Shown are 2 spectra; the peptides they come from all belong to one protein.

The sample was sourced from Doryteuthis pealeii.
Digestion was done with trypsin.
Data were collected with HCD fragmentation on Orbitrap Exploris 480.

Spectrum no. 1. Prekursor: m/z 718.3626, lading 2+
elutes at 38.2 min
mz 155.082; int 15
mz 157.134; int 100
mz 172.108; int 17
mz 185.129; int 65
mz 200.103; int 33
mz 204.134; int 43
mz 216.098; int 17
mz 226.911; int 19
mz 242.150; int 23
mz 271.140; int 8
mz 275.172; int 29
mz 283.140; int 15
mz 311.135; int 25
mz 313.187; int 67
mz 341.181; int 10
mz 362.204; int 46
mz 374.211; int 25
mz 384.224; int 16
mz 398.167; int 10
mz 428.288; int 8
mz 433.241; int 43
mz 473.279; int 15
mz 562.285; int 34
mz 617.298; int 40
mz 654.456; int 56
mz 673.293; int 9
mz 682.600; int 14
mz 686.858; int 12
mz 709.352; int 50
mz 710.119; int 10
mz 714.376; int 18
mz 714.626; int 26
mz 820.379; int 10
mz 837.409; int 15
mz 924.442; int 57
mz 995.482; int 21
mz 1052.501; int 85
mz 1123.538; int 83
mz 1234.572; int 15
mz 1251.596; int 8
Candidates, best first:
1) ALQAGASQFEASAGK: very strong
Peaks accounted for: 157.134 [a2]; 172.108 [internal QA-CO]; 185.129 [b2]; 200.103 [internal QA]; 204.134 [y2]; 216.098 [internal SQ]; 242.150 [internal LQ]; 275.172 [y3]; 313.187 [b3]; 362.204 [y4]; 384.224 [b4]; 433.241 [y5]; 562.285 [y6]; 617.298 [y13-H2O²⁺]; 709.352 [y7]; 820.379 [y8-NH3]; 837.409 [y8]; 924.442 [y9]; 995.482 [y10]; 1052.501 [y11]; 1123.538 [y12]; 1234.572 [y13-NH3]; 1251.596 [y13]

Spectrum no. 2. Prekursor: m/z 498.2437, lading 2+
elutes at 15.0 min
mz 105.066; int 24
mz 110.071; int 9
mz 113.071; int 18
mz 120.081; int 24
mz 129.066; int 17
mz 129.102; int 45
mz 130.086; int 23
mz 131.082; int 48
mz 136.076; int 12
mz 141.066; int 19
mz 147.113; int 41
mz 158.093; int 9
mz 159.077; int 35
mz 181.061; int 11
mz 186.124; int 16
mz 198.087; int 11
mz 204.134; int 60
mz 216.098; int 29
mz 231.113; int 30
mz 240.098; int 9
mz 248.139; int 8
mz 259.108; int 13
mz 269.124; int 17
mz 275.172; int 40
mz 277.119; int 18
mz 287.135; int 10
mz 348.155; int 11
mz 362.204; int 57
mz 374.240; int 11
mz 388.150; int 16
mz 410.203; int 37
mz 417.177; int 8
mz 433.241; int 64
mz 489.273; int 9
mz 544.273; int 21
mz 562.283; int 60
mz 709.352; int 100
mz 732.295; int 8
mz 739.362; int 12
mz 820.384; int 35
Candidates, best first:
1) ASQFEASAGK: very strong
Peaks accounted for: 120.081 [imm F]; 129.066 [internal AG]; 129.102 [y1-H2O]; 130.086 [y1-NH3]; 131.082 [a2]; 141.066 [b2-H2O]; 147.113 [y1]; 159.077 [b2]; 186.124 [y2-H2O]; 198.087 [internal SQ-H2O]; 204.134 [y2]; 216.098 [internal SQ]; 259.108 [internal FE-H2O]; 269.124 [b3-H2O]; 275.172 [y3]; 277.119 [internal FE]; 287.135 [b3]; 348.155 [internal FEA]; 362.204 [y4]; 410.203 [y8-H2O²⁺]; 417.177 [b4-NH3]; 433.241 [y5]; 544.273 [y6-H2O]; 562.283 [y6]; 709.352 [y7]; 820.384 [y8-NH3]

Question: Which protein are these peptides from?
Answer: Synaptobrevin (P47194).

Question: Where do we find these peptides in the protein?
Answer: ALQAGASQFEASAGK (78-92), ASQFEASAGK (83-92).

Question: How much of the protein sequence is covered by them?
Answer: 12%, that is 15 of 125 residues.